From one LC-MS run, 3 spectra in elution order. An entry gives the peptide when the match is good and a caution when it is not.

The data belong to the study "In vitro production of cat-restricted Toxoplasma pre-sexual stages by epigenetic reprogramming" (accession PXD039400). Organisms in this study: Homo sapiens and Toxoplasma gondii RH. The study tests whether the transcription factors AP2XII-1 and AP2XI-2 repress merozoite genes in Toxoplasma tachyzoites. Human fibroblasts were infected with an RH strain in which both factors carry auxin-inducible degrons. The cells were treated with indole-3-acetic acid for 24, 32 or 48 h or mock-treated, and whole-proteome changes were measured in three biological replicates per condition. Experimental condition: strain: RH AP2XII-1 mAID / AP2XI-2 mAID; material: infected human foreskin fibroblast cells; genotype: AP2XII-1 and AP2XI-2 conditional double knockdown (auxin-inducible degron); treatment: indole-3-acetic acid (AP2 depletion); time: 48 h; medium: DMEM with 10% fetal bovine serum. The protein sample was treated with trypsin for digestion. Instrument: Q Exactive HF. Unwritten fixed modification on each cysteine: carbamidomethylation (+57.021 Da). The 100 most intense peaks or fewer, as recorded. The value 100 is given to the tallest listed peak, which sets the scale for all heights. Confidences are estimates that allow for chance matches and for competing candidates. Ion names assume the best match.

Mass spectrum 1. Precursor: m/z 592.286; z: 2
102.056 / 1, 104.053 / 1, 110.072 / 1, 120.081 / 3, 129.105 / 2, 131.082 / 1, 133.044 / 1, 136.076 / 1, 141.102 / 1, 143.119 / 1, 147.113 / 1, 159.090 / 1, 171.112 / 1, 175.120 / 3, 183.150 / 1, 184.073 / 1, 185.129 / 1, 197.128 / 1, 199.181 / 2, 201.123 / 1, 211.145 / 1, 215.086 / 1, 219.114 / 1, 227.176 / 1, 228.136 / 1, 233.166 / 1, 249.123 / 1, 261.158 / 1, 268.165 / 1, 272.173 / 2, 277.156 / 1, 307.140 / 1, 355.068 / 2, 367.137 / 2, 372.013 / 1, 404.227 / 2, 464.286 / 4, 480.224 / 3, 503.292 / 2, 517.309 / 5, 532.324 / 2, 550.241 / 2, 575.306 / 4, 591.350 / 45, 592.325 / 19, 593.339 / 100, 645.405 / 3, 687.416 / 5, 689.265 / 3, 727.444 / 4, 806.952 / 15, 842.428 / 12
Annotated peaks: -
Peptide call: unassigned
Precursor neutral mass: 1182.557 Da

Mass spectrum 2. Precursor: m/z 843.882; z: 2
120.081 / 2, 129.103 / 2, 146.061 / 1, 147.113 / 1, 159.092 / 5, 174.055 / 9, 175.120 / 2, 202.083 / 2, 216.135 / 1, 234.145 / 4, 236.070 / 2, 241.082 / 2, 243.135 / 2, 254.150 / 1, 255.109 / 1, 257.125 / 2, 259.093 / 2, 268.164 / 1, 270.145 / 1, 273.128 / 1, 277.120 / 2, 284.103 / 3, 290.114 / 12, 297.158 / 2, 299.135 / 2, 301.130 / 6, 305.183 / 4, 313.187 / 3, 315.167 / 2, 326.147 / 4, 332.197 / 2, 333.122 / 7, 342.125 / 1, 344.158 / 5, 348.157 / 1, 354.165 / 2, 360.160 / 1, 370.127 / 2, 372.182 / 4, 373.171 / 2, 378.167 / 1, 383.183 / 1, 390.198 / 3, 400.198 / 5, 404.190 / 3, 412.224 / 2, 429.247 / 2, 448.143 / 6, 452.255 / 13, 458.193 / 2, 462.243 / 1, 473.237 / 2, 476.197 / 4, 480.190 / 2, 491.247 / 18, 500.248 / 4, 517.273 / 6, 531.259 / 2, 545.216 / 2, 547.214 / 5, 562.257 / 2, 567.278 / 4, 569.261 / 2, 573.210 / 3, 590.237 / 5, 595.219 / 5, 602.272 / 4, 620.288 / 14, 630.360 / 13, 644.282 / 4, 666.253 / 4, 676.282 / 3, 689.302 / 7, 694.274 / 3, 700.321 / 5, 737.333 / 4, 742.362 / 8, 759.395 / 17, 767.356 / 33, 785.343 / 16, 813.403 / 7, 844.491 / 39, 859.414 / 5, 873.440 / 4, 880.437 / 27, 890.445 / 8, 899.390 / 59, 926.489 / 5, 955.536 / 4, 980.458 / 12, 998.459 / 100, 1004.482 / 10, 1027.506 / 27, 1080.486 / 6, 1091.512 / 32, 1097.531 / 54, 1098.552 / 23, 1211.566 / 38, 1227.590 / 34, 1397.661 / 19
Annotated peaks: -
Peptide call: no confident match
Precursor neutral mass: 1685.749 Da
Some peaks fit a peptide that may have been co-isolated: AANSLEAFIFETQDK/2 at m/z 842.41, with y1 147.113, b3 257.125, b4 344.158, y3 390.198, y4 491.247, y5 620.288, y6 767.356, y7 880.437, y8 1027.506, y9 1098.552, y10 1227.590

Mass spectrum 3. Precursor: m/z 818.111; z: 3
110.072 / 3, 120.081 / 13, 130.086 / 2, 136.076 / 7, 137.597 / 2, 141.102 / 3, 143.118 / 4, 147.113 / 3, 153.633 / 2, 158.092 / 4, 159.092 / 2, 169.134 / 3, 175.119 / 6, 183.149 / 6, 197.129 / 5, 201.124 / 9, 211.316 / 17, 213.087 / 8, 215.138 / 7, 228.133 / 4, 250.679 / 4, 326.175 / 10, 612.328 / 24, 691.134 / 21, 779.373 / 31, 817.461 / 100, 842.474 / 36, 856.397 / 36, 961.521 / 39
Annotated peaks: -
Peptide call: unidentified
Precursor neutral mass: 2451.311 Da